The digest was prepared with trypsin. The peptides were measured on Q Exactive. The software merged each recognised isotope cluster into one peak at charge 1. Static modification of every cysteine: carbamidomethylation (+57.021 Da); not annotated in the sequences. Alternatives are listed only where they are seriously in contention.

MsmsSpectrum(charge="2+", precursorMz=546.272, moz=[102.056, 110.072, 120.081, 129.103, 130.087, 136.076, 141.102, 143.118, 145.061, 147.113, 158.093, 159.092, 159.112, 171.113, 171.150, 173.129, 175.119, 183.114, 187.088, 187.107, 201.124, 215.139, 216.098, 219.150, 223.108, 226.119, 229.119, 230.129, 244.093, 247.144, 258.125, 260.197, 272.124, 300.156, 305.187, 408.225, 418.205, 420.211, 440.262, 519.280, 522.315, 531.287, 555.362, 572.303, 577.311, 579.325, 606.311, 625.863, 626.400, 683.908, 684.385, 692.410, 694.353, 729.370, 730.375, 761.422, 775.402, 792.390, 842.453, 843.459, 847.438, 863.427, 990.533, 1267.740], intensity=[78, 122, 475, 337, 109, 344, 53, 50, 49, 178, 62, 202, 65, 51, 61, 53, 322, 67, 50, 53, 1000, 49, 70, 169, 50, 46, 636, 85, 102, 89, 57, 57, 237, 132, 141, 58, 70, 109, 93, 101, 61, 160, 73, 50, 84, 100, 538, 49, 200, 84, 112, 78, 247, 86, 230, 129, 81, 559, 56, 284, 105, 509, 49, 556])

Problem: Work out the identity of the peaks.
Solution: 129.103: y1-H2O, 130.087: y1-NH3, 147.113: y1, 159.092: W immonium, 201.124: a2, 229.119: b2, 272.124: internal VDG, 300.156: b3, 420.211: y4, 519.280: y5, 606.311: y6, 792.390: y7, 863.427: y8

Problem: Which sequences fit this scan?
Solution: DLAWSVDGTK
Confidence: confident
Runners-up: none close